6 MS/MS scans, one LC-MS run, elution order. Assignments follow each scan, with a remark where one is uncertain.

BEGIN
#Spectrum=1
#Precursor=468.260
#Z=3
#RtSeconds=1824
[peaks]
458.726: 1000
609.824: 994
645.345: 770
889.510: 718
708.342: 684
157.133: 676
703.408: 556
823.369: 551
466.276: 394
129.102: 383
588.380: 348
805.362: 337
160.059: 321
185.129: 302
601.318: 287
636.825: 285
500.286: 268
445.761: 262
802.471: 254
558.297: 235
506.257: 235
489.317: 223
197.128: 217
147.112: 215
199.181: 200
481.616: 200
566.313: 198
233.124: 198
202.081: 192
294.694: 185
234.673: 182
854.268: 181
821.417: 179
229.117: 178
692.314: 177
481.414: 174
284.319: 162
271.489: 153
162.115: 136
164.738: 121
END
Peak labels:
157.133  a2
185.129  b2
202.081  internal SN
294.694  y4 2+
489.317  y3
500.286  y8-H2O 2+
566.313  y9 2+
588.380  y4
601.318  y10-NH3 2+
609.824  y10 2+
636.825  y11-NH3 2+
645.345  y11 2+
703.408  y5
802.471  y6
889.510  y7
Proposed peptide: IASNQSVDVK[Carboxymethyl]KR, 40%; alternatively IASNQSVDVKK[Carboxymethyl]R, 25%

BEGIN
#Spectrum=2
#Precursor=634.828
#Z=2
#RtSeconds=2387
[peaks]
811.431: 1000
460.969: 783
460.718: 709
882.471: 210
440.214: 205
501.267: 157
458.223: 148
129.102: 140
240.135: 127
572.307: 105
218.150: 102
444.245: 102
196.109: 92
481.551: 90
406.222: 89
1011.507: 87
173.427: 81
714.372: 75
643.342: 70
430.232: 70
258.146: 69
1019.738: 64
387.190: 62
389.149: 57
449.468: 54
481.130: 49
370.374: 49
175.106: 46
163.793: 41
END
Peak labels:
129.102  a1
218.150  y2
240.135  b2-H2O
258.146  b2
387.190  b3
406.222  y9 2+
430.232  a4
440.214  b4-H2O
444.245  y4
458.223  b4
501.267  y5
572.307  y6
643.342  y7
714.372  y8
811.431  y9
882.471  y10
1011.507  y11
Proposed peptide: [Formyl]-KTEAPAAAGPEAK, 65%; alternatively KT[Formyl]EAPAAAGPEAK, 15%; alternatively K[Formyl]TEAPAAAGPEAK, 10%

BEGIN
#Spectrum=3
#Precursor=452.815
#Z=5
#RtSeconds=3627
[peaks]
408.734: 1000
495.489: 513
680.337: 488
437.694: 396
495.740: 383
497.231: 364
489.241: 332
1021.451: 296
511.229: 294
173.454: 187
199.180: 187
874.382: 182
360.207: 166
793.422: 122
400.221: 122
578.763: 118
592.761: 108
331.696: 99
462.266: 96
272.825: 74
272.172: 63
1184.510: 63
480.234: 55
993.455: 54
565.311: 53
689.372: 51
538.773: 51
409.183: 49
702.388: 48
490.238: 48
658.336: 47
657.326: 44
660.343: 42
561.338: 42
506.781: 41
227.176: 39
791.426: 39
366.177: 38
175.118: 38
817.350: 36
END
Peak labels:
175.118  y1
272.172  y2
272.825  y7 3+
331.696  y5 2+
360.207  y6 2+
366.177  b3
400.221  y7-NH3 2+
408.734  y7 2+
409.183  b7 2+
437.694  b8 2+
489.241  y8 2+
511.229  b9 2+
538.773  y9 2+
592.761  b10 2+
874.382  b8
993.455  a9
1021.451  b9
1184.510  b10
Proposed peptide: [Formyl]-VTHAHNEGFYVC[Carboxymethyl]PGPHRPR, 80%; alternatively VT[Formyl]HAHNEGFYVC[Carboxymethyl]PGPHRPR, 5%

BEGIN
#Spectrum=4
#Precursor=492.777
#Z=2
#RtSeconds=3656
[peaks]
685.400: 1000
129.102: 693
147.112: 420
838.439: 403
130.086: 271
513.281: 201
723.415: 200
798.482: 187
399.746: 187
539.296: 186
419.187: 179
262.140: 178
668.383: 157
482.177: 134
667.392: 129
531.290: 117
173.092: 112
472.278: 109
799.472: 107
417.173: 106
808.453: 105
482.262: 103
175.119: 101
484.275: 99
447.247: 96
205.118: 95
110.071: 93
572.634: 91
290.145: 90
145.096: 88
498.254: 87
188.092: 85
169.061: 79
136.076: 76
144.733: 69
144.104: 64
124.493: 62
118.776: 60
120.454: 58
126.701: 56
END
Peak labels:
129.102  y1-H2O
130.086  y1-NH3
147.112  y1
169.061  b2-H2O
262.140  y2
399.746  y7 2+
472.278  y4
513.281  b5
667.392  y6-H2O
668.383  y6-NH3
685.400  y6
723.415  b7
798.482  y7
838.439  b8
Proposed peptide: [Formyl]-SALGRPLDK, 80%; alternatively S[Formyl]ALGRPLDK, 10%

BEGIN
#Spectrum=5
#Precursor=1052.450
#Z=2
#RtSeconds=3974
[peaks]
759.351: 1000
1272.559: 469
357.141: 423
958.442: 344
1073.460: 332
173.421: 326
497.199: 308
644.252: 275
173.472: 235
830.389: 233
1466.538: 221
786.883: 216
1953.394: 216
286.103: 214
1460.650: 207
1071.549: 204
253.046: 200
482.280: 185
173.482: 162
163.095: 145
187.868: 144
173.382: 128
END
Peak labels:
286.103  b3
357.141  b4
497.199  b6-H2O
644.252  b7
759.351  y7
830.389  y8
958.442  y10
1272.559  y14
1460.650  y16
Proposed peptide: [Formyl]-AGEASAESTGAADGAAPEEGEAK, 40%

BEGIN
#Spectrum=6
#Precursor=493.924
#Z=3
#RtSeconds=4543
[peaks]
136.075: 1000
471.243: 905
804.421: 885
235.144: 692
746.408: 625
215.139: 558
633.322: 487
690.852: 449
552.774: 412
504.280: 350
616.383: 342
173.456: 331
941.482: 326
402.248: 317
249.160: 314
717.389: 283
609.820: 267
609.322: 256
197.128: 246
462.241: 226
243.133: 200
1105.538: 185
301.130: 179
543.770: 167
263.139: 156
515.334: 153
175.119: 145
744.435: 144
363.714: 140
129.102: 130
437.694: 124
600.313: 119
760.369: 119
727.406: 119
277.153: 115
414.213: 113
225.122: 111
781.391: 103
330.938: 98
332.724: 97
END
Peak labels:
136.075  immonium Y
175.119  y1
235.144  a2
249.160  internal YI-CO
263.139  b2
277.153  internal YI
301.130  internal YH
414.213  internal IYH
462.241  y9-H2O 2+
471.243  y9 2+
515.334  y5
543.770  y10-H2O 2+
552.774  y10 2+
600.313  y11-H2O 2+
609.322  y11 2+
609.820  y11 2+ iso1
690.852  y12 2+
717.389  y7
804.421  y8
941.482  y9
Proposed peptide: VYIYHSSS[Formyl]GGLLR, 45%; alternatively VYIYHSS[Formyl]SGGLLR, 40%

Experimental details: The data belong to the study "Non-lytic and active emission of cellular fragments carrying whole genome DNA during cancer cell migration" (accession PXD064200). The sample was sourced from Mus musculus. Digestion: trypsin. Analysis was carried out on Orbitrap Fusion.